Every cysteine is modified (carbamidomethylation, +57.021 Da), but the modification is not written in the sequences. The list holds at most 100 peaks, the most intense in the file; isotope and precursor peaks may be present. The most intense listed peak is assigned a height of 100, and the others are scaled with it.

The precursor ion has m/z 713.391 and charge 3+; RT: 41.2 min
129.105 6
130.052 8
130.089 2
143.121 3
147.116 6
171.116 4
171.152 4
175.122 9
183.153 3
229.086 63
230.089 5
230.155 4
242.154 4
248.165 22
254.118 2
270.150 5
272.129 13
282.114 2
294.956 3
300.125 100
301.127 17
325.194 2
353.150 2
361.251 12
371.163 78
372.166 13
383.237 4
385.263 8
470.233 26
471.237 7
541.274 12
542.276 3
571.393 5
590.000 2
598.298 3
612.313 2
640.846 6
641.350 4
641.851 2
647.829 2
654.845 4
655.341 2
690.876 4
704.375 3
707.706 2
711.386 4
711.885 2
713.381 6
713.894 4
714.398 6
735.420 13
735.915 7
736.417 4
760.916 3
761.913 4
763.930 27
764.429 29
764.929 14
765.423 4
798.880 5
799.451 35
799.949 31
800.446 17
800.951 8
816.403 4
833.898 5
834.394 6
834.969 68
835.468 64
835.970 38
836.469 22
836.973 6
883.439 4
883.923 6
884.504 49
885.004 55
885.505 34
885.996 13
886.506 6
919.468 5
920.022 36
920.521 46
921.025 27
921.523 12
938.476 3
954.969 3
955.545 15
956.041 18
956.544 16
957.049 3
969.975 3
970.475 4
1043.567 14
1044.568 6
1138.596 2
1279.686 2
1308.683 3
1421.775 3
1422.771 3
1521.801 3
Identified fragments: 175.122 -> y1 | 735.420 -> y13++ | 763.930 -> y14++ | 799.451 -> y15++ | 834.969 -> y16++ | 884.504 -> y17++ | 590.000 -> y17+++ | 920.022 -> y18++ | 955.545 -> y19++ | 470.233 -> b4 | 541.274 -> b5 | 612.313 -> b6 | 707.706 -> precursor-NH3+++ | 471.237 -> b4 iso1 | 542.276 -> b5 iso1 | 735.915 -> y13++ iso1 | 736.417 -> y13++ iso2 | 764.429 -> y14++ iso1 | 764.929 -> y14++ iso2 | 799.949 -> y15++ iso1 | 800.446 -> y15++ iso2 | 800.951 -> y15++ iso3 | 835.468 -> y16++ iso1 | 835.970 -> y16++ iso2 | 836.469 -> y16++ iso3 | 885.004 -> y17++ iso1 | 885.505 -> y17++ iso2 | 920.521 -> y18++ iso1 | 921.025 -> y18++ iso2 | 921.523 -> y18++ iso3 | 956.041 -> y19++ iso1 | 956.544 -> y19++ iso2 | 957.049 -> y19++ iso3
Candidate: [Acetyl]-WAAVAAGLWVLCTVIAAAPR
Probability correct: 80%
Precursor neutral mass: 2137.151 Da

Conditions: The biological material was derived from Homo sapiens. The technique used to fragment the peptides was HCD.